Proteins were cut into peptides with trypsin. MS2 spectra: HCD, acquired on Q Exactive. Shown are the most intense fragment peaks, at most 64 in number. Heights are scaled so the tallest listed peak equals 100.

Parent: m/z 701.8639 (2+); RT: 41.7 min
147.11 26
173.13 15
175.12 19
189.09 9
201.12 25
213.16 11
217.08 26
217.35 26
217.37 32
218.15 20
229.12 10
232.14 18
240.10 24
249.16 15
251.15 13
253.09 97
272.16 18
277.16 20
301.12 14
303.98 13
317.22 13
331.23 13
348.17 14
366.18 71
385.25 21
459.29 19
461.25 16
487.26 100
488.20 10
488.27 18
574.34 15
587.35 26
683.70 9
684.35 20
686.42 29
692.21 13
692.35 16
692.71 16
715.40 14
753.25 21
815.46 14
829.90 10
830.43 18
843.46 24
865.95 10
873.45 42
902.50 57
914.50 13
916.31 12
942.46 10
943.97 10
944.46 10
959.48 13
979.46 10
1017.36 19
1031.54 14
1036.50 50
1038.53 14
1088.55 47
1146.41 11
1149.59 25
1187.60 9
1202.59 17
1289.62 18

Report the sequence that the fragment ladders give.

For precursor m/z 701.8639 and charge 2+: neutral mass 1401.713 Da.

The y-ion series, read from the C-terminus, with a start of 19.018 (water plus a proton):
y1 147.11: +128.09 = K
y2 218.15: +71.04 = A
y3 331.23: +113.08 = L/I
y4 459.29: +128.06 = Q
y5 587.35: +128.06 = Q
y6 686.42: +99.07 = V
y7 815.46: +129.04 = E
y8 902.50: +87.04 = S
y9 1031.54: +129.04 = E
y10 1088.55: +57.01 = G
y11 1202.59: +114.04 = N
y12 1289.62: +87.03 = S
Last y ion to MH+: 113.10 = L/I

The sequence assigned to this spectrum is ISNGESEVQQLAK, and its computed mass is 1401.710 Da. The ladders do not distinguish L from I.

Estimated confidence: almost certain
Explained peaks:
147.11 y1
173.13 a2
201.12 b2
218.15 y2
301.12 int(NGE)
331.23 y3
459.29 y4
587.35 y5
686.42 y6
815.46 y7
902.50 y8
1031.54 y9
1088.55 y10
1202.59 y11
1289.62 y12
Likely also present: DHLYGTLDPNTR (2+, m/z 701.34): y1 175.12, b2 253.09, b3 366.18, y4 487.26, y8 873.45, y9 1036.50, y10 1149.59